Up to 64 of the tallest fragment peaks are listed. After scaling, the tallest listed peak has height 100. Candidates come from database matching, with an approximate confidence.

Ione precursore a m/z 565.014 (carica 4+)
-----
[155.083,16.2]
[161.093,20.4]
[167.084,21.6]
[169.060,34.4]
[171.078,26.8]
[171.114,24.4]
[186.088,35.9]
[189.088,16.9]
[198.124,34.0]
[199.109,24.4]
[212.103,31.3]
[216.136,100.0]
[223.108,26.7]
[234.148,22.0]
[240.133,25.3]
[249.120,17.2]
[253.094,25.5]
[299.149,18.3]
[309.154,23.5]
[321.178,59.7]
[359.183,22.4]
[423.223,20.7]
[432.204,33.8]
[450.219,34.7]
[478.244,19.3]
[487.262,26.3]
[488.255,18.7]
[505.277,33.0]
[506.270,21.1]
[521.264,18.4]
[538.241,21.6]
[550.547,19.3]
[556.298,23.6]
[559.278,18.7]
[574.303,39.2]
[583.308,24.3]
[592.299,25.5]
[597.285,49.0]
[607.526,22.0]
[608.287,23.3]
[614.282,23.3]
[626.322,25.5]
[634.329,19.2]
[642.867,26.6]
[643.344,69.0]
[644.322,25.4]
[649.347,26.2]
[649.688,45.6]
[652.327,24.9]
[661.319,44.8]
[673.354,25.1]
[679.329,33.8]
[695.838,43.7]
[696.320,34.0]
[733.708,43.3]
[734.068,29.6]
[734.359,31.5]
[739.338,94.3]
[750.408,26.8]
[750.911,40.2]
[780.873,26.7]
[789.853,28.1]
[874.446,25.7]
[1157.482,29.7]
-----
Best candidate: KQFTSSTSYNRGDSTFESKS 0.90
Mods: none; Elemental formula: C95H145N27O37; Calculated mass: 2256.0295 Da; Share of listed intensity explained: 37%; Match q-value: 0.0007; Protein: Fibrinogen alpha chain (FGA, P02671); Protein positions: 581-600; Taxon: Homo sapiens
Annotation:
-----
[155.083,16.2] = ?
[161.093,20.4] = y3(2+)
[167.084,21.6] = ?
[169.060,34.4] = ?
[171.078,26.8] = ?
[171.114,24.4] = ?
[186.088,35.9] = ?
[189.088,16.9] = ?
[198.124,34.0] = ?
[199.109,24.4] = ?
[212.103,31.3] = ?
[216.136,100.0] = y2-H2O
[223.108,26.7] = ?
[234.148,22.0] = y2
[240.133,25.3] = b2-NH3
[249.120,17.2] = ?
[253.094,25.5] = ?
[299.149,18.3] = y5(2+)
[309.154,23.5] = ?
[321.178,59.7] = y3
[359.183,22.4] = ?
[423.223,20.7] = ?
[432.204,33.8] = y4-H2O
[450.219,34.7] = y4
[478.244,19.3] = ?
[487.262,26.3] = b4-H2O
[488.255,18.7] = b4-NH3
[505.277,33.0] = b4
[506.270,21.1] = ?
[521.264,18.4] = ?
[538.241,21.6] = ?
[550.547,19.3] = ?
[556.298,23.6] = ?
[559.278,18.7] = ?
[574.303,39.2] = b5-H2O
[583.308,24.3] = ?
[592.299,25.5] = b5
[597.285,49.0] = y5
[607.526,22.0] = ?
[608.287,23.3] = ?
[614.282,23.3] = y11(2+)
[626.322,25.5] = ?
[634.329,19.2] = ?
[642.867,26.6] = ?
[643.344,69.0] = ?
[644.322,25.4] = ?
[649.347,26.2] = ?
[649.688,45.6] = ?
[652.327,24.9] = ?
[661.319,44.8] = b6-H2O
[673.354,25.1] = ?
[679.329,33.8] = b6
[695.838,43.7] = ?
[696.320,34.0] = ?
[733.708,43.3] = ?
[734.068,29.6] = ?
[734.359,31.5] = ?
[739.338,94.3] = y13(2+)
[750.408,26.8] = ?
[750.911,40.2] = ?
[780.873,26.7] = ?
[789.853,28.1] = y14(2+)
[874.446,25.7] = ?
[1157.482,29.7] = ?
-----

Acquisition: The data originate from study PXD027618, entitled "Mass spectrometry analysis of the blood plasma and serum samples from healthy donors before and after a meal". Origin (species): Homo sapiens. Sample conditions: material: blood serum; clinical group: healthy; extract: endogenous peptides (below 10 kDa ultrafiltrate, C18 desalted). No digest: the peptides were measured without adding a protease. The experiment used Q Exactive HF as its mass spectrometer.